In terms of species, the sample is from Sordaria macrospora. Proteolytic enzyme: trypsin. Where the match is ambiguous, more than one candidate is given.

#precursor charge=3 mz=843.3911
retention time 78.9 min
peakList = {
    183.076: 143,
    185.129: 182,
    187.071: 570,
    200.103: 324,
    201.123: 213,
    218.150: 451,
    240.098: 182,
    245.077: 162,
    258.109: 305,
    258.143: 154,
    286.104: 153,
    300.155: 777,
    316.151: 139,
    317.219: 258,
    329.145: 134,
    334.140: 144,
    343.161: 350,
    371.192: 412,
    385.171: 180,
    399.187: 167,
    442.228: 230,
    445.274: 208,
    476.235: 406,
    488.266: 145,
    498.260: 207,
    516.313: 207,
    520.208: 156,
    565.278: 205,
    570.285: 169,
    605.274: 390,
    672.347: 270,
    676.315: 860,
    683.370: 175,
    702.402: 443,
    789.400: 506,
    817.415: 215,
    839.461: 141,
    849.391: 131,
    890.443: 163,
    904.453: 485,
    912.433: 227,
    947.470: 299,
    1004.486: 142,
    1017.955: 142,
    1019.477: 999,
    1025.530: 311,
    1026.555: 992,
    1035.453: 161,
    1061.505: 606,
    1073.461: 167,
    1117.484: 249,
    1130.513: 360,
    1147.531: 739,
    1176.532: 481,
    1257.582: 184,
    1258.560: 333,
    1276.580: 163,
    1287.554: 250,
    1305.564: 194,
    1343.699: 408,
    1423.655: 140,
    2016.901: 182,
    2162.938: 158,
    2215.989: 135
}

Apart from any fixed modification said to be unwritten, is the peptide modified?
No.

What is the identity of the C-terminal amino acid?
Lysine, i.e. K.

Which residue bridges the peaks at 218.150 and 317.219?
A residue mass of 99.068, that of valine (V), matches the observed gap of 99.069.

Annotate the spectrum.
218.150 → y2 +AK
317.219 → y3 +V
445.274 → y4 +Q
516.313 → y5 +A
702.402 → y6 +W
817.415 → y7 +D
904.453 → y8 +S
1019.477 → y9 +D
1147.531 → y10 +Q
201.123 → b2 +LS
316.151 → b3 +D
849.391 → b8
1035.453 → b10 +AD
1130.513 → y10-NH3
1257.582 → y11-H2O
1258.560 → y11-NH3
399.187 → b4-H2O
498.260 → b5-H2O
240.098 → int GEA-H2O
258.109 → int GEA
334.140 → int FGE

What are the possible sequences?
LSDTVFGEADAFQQDSDWAQVAK - 99%

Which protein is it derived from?
Exocyst complex component Sec8 (SMACR_04404, A0A8S8ZPU4), residues 643 to 665.

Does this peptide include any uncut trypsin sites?
None were missed.

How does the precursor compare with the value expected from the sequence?
A theoretical m/z of 843.3907 puts the error at +0.5 ppm.